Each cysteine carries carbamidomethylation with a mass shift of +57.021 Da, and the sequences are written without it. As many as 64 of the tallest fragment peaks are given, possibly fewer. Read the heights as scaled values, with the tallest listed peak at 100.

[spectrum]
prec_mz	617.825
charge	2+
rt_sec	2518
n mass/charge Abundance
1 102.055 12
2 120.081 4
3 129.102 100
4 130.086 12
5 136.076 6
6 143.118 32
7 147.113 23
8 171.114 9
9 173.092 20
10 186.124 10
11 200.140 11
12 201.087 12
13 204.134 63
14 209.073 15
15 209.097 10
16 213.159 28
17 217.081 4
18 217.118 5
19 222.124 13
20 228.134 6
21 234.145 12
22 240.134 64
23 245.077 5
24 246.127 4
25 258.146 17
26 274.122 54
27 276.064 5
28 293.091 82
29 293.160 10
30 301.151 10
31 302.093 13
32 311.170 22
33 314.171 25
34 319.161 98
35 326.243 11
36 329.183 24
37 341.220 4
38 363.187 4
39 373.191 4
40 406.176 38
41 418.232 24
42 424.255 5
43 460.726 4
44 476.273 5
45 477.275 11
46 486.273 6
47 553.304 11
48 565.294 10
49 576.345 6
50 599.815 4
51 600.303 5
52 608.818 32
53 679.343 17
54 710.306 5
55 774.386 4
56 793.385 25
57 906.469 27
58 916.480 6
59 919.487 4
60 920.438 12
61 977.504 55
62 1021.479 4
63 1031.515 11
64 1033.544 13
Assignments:
102.055,a1+
120.081,imm(F)
129.102,y1-H2O+
130.086,y1-NH3+
147.113,y1+
186.124,y2-H2O+
200.140,int KA
204.134,y2+
228.134,int LN
240.134,b2-H2O+
258.146,b2+
301.151,y3-H2O+
311.170,b3-H2O+
319.161,y3+
329.183,b3+
418.232,y4+
424.255,b4-H2O+
553.304,y10++
565.294,y5+
608.818,parent-H2O++
679.343,y6+
793.385,y7+
906.469,y8+
916.480,b8+
977.504,y9+
1031.515,b9+
Peptide matches:
  EKALNNFVN(+0.98)GK - 99%
Mods: deamidation on N9; Molecular formula: C54H87N15O18; Explained intensity: 58%; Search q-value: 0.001; From protein: PTS sorbose transporter subunit IIB (BSQ49_12470, A0A3S6QSG2); Residues: 63-73; Protein's organism: Liquorilactobacillus hordei; Precursor neutral mass: 1233.635 Da; Residues whose order the peaks leave open: none

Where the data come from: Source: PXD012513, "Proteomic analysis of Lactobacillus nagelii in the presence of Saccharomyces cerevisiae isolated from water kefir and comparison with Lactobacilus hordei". Sample conditions: organism: Liquorilactobacillus hordei; strain: TMW 1.1822; material: whole culture cells; treatment: none (single culture); time: 10 hour; medium: water kefir medium. The protease here was trypsin. How were the spectra acquired? On Q Exactive HF, using HCD.